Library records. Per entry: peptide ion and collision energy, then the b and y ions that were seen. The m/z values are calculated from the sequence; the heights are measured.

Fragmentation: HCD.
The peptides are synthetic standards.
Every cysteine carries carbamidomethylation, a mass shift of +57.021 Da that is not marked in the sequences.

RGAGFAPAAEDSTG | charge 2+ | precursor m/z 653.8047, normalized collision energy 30
> 177.087 | 36.2 "y2"
> 264.119 | 7.1 "y3"
> 285.167 | 1.8 "b3"
> 329.177 | 15.7 "b7++"
> 342.188 | 1.9 "b4"
> 364.696 | 17.6 "b8++"
> 379.146 | 2.9 "y4"
> 400.214 | 22.8 "b9++"
> 464.735 | 10.3 "b10++"
> 489.257 | 14.6 "b5"
> 508.189 | 3.0 "y5"
> 522.249 | 4.9 "b11++"
> 560.294 | 100.0 "b6"
> 565.765 | 5.4 "b12++"
> 579.226 | 1.9 "y6"
> 657.347 | 2.7 "b7"
> 728.384 | 51.6 "b8"
> 747.316 | 15.6 "y8"
> 799.421 | 53.5 "b9"
> 818.353 | 1.7 "y9"
> 928.464 | 34.3 "b10"
> 1043.490 | 46.9 "b11"
> 1130.522 | 23.7 "b12"

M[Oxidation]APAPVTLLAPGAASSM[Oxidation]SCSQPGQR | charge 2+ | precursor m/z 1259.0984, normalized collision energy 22
> 387.170 | 17.0 "b4"
> 457.252 | 37.9 "y4"
> 583.291 | 16.2 "b6"
> 585.310 | 5.3 "y5"
> 797.423 | 15.4 "b8"
> 910.507 | 41.7 "b9"
> 981.544 | 100.0 "b10"
> 1240.505 | 6.6 "y11"
> 1311.542 | 13.4 "y12"
> 1536.653 | 88.5 "y15"
> 1607.690 | 26.5 "y16"
> 1720.774 | 6.1 "y17"
> 1934.906 | 6.1 "y19"

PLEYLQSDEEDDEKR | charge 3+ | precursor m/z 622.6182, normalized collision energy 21
> 152.111 | 2.5 "y2++"
> 175.119 | 3.8 "y1"
> 211.144 | 50.2 "b2"
> 216.632 | 3.4 "y3++"
> 274.145 | 4.5 "y4++"
> 303.214 | 11.2 "y2"
> 331.659 | 4.8 "y5++"
> 340.187 | 30.7 "b3"
> 396.180 | 6.1 "y6++"
> 432.257 | 1.2 "y3"
> 460.701 | 10.6 "y7++"
> 503.250 | 13.0 "b4"
> 518.215 | 4.7 "y8++"
> 547.283 | 4.2 "y4"
> 561.731 | 13.7 "y9++"
> 616.334 | 29.9 "b5"
> 625.760 | 21.9 "y10++"
> 662.310 | 8.8 "y5"
> 682.302 | 22.0 "y11++"
> 744.393 | 9.3 "b6"
> 763.834 | 38.0 "y12++"
> 791.353 | 6.6 "y6"
> 828.355 | 100.0 "y13++"
> 831.425 | 2.0 "b7"
> 884.897 | 28.9 "y14++"
> 920.396 | 3.4 "y7"
> 946.452 | 4.4 "b8"
> 1035.422 | 2.4 "y8"
> 1075.494 | 2.1 "b9"
> 1122.455 | 6.4 "y9"

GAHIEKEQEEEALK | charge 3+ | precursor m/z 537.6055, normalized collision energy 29
> 129.066 | 5.4 "b2"
> 147.113 | 53.3 "y1"
> 260.197 | 11.2 "y2"
> 266.125 | 69.1 "b3"
> 318.677 | 1.9 "b6++"
> 331.234 | 14.7 "y3"
> 379.209 | 20.3 "b4"
> 383.198 | 9.4 "b7++"
> 423.714 | 3.4 "y7++"
> 447.227 | 6.7 "b8++"
> 460.277 | 9.7 "y4"
> 488.235 | 6.1 "y8++"
> 508.251 | 18.0 "b5"
> 511.749 | 8.6 "b9++"
> 552.283 | 22.0 "y9++"
> 576.270 | 11.0 "b10++"
> 589.319 | 17.6 "y5"
> 616.804 | 50.0 "y10++"
> 636.346 | 5.4 "b6"
> 640.791 | 25.1 "b11++"
> 673.346 | 100.0 "y11++"
> 676.310 | 54.4 "b12++"
> 718.362 | 22.2 "y6"
> 732.852 | 14.7 "b13++"
> 741.875 | 25.7 "y12++"
> 765.389 | 3.2 "b7"
> 846.420 | 9.6 "y7"
> 893.448 | 1.8 "b8"
> 975.463 | 6.9 "y8"
> 1022.490 | 1.4 "b9"
> 1103.558 | 2.1 "y9"
> 1351.612 | 2.3 "b12"

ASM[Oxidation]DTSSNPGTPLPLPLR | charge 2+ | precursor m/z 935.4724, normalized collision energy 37
> 159.076 | 2.4 "b2"
> 175.119 | 14.3 "y1"
> 306.112 | 4.7 "b3"
> 385.256 | 34.2 "y3"
> 421.139 | 8.7 "b4"
> 498.340 | 2.5 "y4"
> 522.186 | 6.3 "b5"
> 595.393 | 36.5 "y5"
> 708.477 | 3.4 "y6"
> 805.529 | 58.7 "y7"
> 906.577 | 7.3 "y8"
> 963.599 | 11.3 "y9"
> 1060.651 | 100.0 "y10"
> 1174.694 | 16.1 "y11"
> 1261.726 | 16.3 "y12"
> 1348.758 | 19.1 "y13"
> 1449.806 | 3.9 "y14"
> 1564.833 | 4.5 "y15"

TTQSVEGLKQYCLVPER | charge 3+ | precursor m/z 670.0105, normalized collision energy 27
> 175.119 | 9.0 "y1"
> 201.111 | 2.1 "y3++"
> 203.103 | 26.3 "b2"
> 250.645 | 1.2 "y4++"
> 304.162 | 0.9 "y2"
> 331.161 | 5.0 "b3"
> 387.202 | 1.7 "y6++"
> 401.214 | 64.1 "y3"
> 418.193 | 8.9 "b4"
> 468.734 | 3.4 "y7++"
> 500.283 | 22.3 "y4"
> 517.262 | 3.7 "b5"
> 532.763 | 1.5 "y8++"
> 536.785 | 1.6 "b10++"
> 596.811 | 22.1 "y9++"
> 613.367 | 25.3 "y5"
> 618.317 | 0.9 "b11++"
> 646.304 | 2.3 "b6"
> 653.353 | 5.6 "y10++"
> 681.864 | 41.0 "y11++"
> 698.332 | 0.7 "b12++"
> 703.326 | 0.9 "b7"
> 746.385 | 67.8 "y12++"
> 754.874 | 0.9 "b13++"
> 773.397 | 27.0 "y6"
> 795.919 | 36.3 "y13++"
> 816.410 | 1.7 "b8"
> 839.435 | 100.0 "y14++"
> 903.464 | 62.6 "y15++"
> 936.461 | 19.9 "y7"
> 944.505 | 1.8 "b9"
> 953.988 | 5.0 "y16++"
> 1064.519 | 16.0 "y8"
> 1072.563 | 3.3 "b10"
> 1192.614 | 4.5 "y9"
> 1235.627 | 1.5 "b11"
> 1305.698 | 0.6 "y10"
> 1362.720 | 2.0 "y11"
> 1395.657 | 0.8 "b12"
> 1491.762 | 1.0 "y12"

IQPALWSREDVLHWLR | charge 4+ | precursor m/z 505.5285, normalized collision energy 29
> 175.119 | 1.6 "y1"
> 242.147 | 14.6 "y5+++"
> 242.150 | 14.6 "b2"
> 288.203 | 1.1 "y2"
> 306.174 | 4.6 "y4++"
> 362.716 | 1.5 "y5++"
> 412.250 | 2.7 "y6++"
> 437.570 | 0.6 "y10+++"
> 469.764 | 0.6 "y7++"
> 474.282 | 5.3 "y3"
> 499.597 | 1.8 "y11+++"
> 537.291 | 3.6 "y12+++"
> 560.970 | 3.4 "y13+++"
> 593.321 | 100.0 "y14+++"
> 611.341 | 6.8 "y4"
> 612.336 | 2.1 "y9++"
> 655.852 | 4.3 "y10++"
> 724.425 | 1.7 "y5"
> 748.891 | 15.1 "y11++"
> 796.435 | 0.3 "b7"
> 805.434 | 20.5 "y12++"
> 823.494 | 1.5 "y6"
> 840.952 | 15.4 "y13++"
> 938.521 | 0.3 "y7"

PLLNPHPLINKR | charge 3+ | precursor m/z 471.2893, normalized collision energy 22
> 175.119 | 6.4 "y1"
> 211.144 | 25.3 "b2"
> 324.228 | 4.2 "b3"
> 336.695 | 21.3 "b6++"
> 370.742 | 51.1 "y6++"
> 417.257 | 1.0 "y3"
> 438.271 | 6.2 "b4"
> 439.272 | 11.1 "y7++"
> 441.763 | 5.1 "b8++"
> 487.798 | 28.4 "y8++"
> 530.341 | 7.2 "y4"
> 535.324 | 3.6 "b5"
> 544.820 | 13.5 "y9++"
> 601.362 | 100.0 "y10++"
> 619.374 | 3.8 "b11++"
> 643.425 | 2.3 "y5"
> 657.904 | 49.9 "y11++"
> 672.383 | 17.7 "b6"
> 740.478 | 34.6 "y6"
> 882.520 | 1.0 "b8"
> 974.589 | 1.4 "y8"

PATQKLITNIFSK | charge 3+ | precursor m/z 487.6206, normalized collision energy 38
> 147.113 | 60.6 "y1"
> 169.097 | 61.4 "b2"
> 234.145 | 97.3 "y2"
> 270.145 | 34.9 "b3"
> 320.195 | 23.1 "b6++"
> 381.213 | 100.0 "y3"
> 398.203 | 25.6 "b4"
> 494.297 | 27.4 "y4"
> 526.298 | 38.4 "b5"
> 532.329 | 5.9 "y9++"
> 608.340 | 29.2 "y5"
> 639.382 | 24.4 "b6"
> 682.401 | 13.4 "y12++"
> 709.388 | 86.2 "y6"
> 752.466 | 9.2 "b7"
> 822.472 | 49.7 "y7"
> 935.556 | 29.3 "y8"
> 967.557 | 9.1 "b9"
> 1063.651 | 13.0 "y9"

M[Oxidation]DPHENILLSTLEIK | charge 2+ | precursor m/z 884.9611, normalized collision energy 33
> 147.113 | 61.9 "y1"
> 260.197 | 88.0 "y2"
> 389.239 | 28.1 "y3"
> 483.721 | 35.8 "b8++"
> 540.263 | 68.1 "b9++"
> 690.403 | 45.2 "y6"
> 753.930 | 100.0 "y13++"
> 803.487 | 32.0 "y7"
> 853.351 | 31.4 "b7"
> 916.571 | 52.1 "y8"
> 966.435 | 43.7 "b8"

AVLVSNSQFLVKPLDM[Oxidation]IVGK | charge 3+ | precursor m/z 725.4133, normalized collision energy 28
> 147.113 | 4.0 "y1"
> 171.113 | 2.5 "b2"
> 204.134 | 10.6 "y2"
> 284.197 | 3.2 "b3"
> 303.203 | 5.3 "y3"
> 444.747 | 2.3 "y8++"
> 470.297 | 8.7 "b5"
> 508.794 | 6.7 "y9++"
> 563.322 | 6.8 "y5"
> 614.870 | 3.6 "y11++"
> 688.405 | 5.0 "y12++"
> 752.434 | 4.6 "y13++"
> 795.950 | 21.2 "y14++"
> 852.971 | 100.0 "y15++"
> 888.486 | 16.1 "y8"
> 896.487 | 2.4 "y16++"
> 946.499 | 4.2 "b9"
> 1016.581 | 9.6 "y9"
> 1115.649 | 5.2 "y10"
> 1228.733 | 3.6 "y11"

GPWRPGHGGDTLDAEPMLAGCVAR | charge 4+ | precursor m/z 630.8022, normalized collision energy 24
> 155.081 | 1.6 "b2"
> 175.119 | 2.7 "y1"
> 246.156 | 2.2 "y2"
> 317.160 | 2.6 "y6++"
> 345.224 | 2.3 "y3"
> 373.703 | 5.0 "y7++"
> 449.546 | 1.8 "b13+++"
> 487.749 | 50.0 "y9++"
> 497.262 | 2.4 "b4"
> 505.255 | 5.1 "y4"
> 516.239 | 6.1 "b15+++"
> 548.590 | 11.6 "b16+++"
> 562.277 | 40.6 "y5"
> 587.789 | 1.7 "y11++"
> 616.302 | 10.8 "b12++"
> 633.314 | 44.8 "y6"
> 645.302 | 1.9 "y12++"
> 673.815 | 18.2 "b13++"
> 709.334 | 25.4 "b14++"
> 725.995 | 1.4 "b21+++"
> 727.349 | 2.6 "y21+++"
> 746.398 | 23.9 "y7"
> 773.855 | 100.0 "b15++"
> 788.395 | 4.7 "b7"
> 822.382 | 8.8 "b16++"
> 845.417 | 4.3 "b8"
> 877.438 | 5.9 "y8"
> 887.902 | 43.8 "b17++"
> 944.444 | 7.0 "b18++"
> 974.491 | 10.2 "y9"
> 979.963 | 1.7 "b19++"

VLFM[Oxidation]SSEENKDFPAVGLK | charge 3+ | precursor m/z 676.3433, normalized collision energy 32
> 147.113 | 34.3 "y1"
> 213.160 | 80.3 "b2"
> 260.197 | 14.0 "y2"
> 292.692 | 3.8 "y6++"
> 317.218 | 57.6 "y3"
> 360.228 | 11.1 "b3"
> 416.287 | 20.4 "y4"
> 487.324 | 6.7 "y5"
> 487.787 | 3.4 "y9++"
> 507.264 | 4.6 "b4"
> 544.809 | 10.8 "y10++"
> 584.377 | 66.4 "y6"
> 609.330 | 6.3 "y11++"
> 673.851 | 5.3 "y12++"
> 717.367 | 24.3 "y13++"
> 731.445 | 41.9 "y7"
> 760.883 | 100.0 "y14++"
> 834.401 | 70.2 "y15++"
> 846.472 | 47.4 "y8"
> 907.935 | 95.9 "y16++"
> 964.477 | 17.8 "y17++"
> 974.567 | 11.8 "y9"
> 1088.610 | 17.4 "y10"
> 1217.652 | 12.2 "y11"
> 1346.695 | 7.1 "y12"
> 1433.727 | 5.2 "y13"
> 1520.759 | 14.3 "y14"